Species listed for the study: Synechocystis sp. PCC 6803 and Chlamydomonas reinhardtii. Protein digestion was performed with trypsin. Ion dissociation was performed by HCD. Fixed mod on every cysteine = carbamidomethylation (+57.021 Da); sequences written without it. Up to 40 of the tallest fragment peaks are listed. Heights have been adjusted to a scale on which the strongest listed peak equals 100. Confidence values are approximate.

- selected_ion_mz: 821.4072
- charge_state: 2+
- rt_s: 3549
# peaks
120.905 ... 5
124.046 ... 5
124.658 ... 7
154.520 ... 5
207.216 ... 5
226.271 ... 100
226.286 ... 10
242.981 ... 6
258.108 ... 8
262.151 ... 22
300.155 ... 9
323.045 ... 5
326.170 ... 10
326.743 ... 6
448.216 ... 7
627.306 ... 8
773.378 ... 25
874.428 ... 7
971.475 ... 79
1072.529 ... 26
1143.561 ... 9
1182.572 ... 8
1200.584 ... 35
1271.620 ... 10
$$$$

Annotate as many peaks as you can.
- y2, 262.151
- y4, 448.216
- y7, 773.378
- y8, 874.428
- y9, 971.475
- y10, 1072.529
- y11, 1143.561
- y12, 1200.584
- y13, 1271.620
- b3, 300.155
- y12-H2O, 1182.572
- y13-H2O²⁺, 627.306
- int(GEA), 258.108
- int(PLD), 326.170

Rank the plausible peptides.
1. LGEAAGATPTPLDADSR (confident)

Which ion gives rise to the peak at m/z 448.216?
m/z 448.216 is due to y4, that is, the last 4 residues (ADSR), charge 1+.

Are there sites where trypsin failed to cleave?
No.